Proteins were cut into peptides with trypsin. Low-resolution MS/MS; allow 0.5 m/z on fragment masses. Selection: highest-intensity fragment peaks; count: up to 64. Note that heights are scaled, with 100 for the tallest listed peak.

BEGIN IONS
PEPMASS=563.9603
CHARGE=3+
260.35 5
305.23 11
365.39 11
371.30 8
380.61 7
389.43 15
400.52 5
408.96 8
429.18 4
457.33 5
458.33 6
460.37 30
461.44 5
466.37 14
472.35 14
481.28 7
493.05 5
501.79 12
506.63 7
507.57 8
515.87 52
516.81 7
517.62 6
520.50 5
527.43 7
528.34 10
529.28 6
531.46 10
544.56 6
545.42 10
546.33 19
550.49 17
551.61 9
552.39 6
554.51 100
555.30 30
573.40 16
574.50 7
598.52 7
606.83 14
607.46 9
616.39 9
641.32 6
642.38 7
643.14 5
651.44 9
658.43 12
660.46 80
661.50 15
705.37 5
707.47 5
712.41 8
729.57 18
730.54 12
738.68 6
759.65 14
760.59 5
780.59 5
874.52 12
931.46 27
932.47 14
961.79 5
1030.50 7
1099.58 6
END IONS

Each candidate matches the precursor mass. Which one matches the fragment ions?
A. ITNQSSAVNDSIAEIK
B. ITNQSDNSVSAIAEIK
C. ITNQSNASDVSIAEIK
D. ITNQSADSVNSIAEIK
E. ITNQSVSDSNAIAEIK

C, that is, ITNQSNASDVSIAEIK.

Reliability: 0.99
Annotated peaks: y2 260.35; b7^2 365.39; y3-H2O 371.30; y3 389.43; b8^2 408.96; b4 457.33; y4 460.37; y4 isotope 461.44; b9^2 466.37; y9-H2O^2 472.35; y9^2 481.28; b10^2 515.87; b5-NH3 527.43; b11-H2O^2 550.49; y5 573.40; y5 isotope 574.50; b6-NH3 641.32; b13^2 651.44; b6 658.43; y6 660.46; y6 isotope 661.50; b7-NH3 712.41; b7 or y14-H2O^2 729.57; y14^2 738.68; y7 759.65; y7 isotope 760.59; y8 874.52; b9 931.46; b9 isotope 932.47; b10 1030.50; b11-H2O 1099.58